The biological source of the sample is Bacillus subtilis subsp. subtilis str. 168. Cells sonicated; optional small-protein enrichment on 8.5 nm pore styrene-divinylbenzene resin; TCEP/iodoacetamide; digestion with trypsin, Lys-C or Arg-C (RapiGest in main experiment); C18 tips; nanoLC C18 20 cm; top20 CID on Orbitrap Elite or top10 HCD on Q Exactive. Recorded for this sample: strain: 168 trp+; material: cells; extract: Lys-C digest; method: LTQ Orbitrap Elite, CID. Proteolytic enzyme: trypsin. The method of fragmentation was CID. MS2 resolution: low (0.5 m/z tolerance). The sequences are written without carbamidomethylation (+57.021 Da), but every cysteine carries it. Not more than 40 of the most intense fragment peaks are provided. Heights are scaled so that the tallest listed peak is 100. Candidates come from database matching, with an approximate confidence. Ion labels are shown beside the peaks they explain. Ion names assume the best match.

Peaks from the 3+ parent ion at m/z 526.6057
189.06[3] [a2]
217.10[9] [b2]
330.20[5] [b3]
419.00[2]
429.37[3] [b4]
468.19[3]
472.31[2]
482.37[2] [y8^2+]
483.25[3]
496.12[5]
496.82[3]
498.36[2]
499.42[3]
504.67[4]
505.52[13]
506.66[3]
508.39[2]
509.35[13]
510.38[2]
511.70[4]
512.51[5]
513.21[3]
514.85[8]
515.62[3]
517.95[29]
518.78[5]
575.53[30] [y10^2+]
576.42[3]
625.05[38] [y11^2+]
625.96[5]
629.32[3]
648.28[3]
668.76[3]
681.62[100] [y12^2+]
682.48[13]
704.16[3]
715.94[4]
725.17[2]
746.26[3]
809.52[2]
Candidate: SELVGEMVMDRLAK (confidence 90%)
PTMs: none; Molecular formula: C66H116N18O22S2; Error: -0.0 ppm; Share of listed intensity explained: 54%; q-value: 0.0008; Source protein: Transcriptional repressor NrdR (nrdR, Q45549); Protein's organism: Bacillus subtilis; Observed mass: 1576.795 Da